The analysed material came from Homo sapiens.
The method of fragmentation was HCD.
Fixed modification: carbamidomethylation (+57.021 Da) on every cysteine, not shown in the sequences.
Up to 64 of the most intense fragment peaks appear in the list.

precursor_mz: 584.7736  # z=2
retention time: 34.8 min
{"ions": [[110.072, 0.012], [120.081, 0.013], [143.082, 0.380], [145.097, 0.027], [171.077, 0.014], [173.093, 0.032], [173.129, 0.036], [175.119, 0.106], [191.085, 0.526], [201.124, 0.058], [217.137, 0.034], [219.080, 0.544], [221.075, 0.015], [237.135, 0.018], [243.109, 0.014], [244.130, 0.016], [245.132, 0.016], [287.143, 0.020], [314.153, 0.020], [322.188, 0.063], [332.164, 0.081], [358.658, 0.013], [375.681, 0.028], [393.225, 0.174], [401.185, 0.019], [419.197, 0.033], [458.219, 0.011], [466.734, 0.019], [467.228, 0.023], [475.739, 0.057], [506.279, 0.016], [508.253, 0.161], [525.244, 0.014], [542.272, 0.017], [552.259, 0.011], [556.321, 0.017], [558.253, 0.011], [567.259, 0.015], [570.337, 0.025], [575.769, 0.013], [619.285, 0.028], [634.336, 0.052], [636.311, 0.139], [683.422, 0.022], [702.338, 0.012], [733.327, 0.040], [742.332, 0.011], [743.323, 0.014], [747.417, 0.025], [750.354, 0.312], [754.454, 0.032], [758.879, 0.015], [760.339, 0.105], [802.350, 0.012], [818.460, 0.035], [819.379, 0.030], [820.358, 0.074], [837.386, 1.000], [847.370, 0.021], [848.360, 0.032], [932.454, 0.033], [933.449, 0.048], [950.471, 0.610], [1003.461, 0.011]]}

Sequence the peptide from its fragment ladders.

The precursor has m/z 584.7736 and charge 2+, which gives a neutral mass of 1167.533 Da.

The y series goes from the C-terminus, and its starting value is water plus a proton (19.018):
y1 175.119: +156.101 = R
y2 322.188: +147.069 = F
y3 393.225: +71.037 = A
y4 508.253: +115.028 = D
y5 636.311: +128.058 = Q
y6 750.354: +114.043 = N
y7 837.386: +87.032 = S
y8 950.471: +113.085 = L/I
Last y ion to MH+: 218.07 = a gap that fits A + M(+15.99), or M + S (order open)

The b series is read from the N-terminus and starts from a proton (1.007):
b2 219.080: +218.073 = a gap that fits A + M(+15.99), or M + S (order open)
b3 332.164: +113.084 = L/I
b4 419.197: +87.033 = S
b ion 847.370: +428.173 = a gap, not read here
Whole peptide (MH+, less water) minus the last b ion: 303.16 = a gap that fits F + R (order open)

Reading, N- to C-terminus: [gap 218.073]LSNQDAFR (unresolved stretches are given as masses). Leu and Ile weigh the same, so both are written L.

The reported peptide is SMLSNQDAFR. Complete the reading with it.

- SM: calculated 218.073, observed 218.073
Whole peptide: calculated 1167.534 Da, measured 1167.533.

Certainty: 99%
Interpreted peaks: 837.386: y7, 950.471: y8, 219.080: b2, 191.085: a2, 750.354: y6, 393.225: y3, 508.253: y4, 636.311: y5, 175.119: y1, 332.164: b3, 820.358: y7-NH3, 322.188: y2, 201.124: LS internal, 475.739: y8^2+, 933.449: y8-NH3, 733.327: y6-NH3, 173.129: LS-CO internal, 217.137: ML-CO internal, 932.454: y8-H2O, 419.197: b4, 819.379: y7-H2O, 619.285: y5-NH3, 375.681: y6^2+, 467.228: y8-NH3^2+, 847.370: b8, 314.153: b3-H2O, 401.185: b4-H2O, 466.734: y8-H2O^2+, 245.132: ML internal, 243.109: NQ internal, 120.081: imm. F, 575.769: p-H2O^2+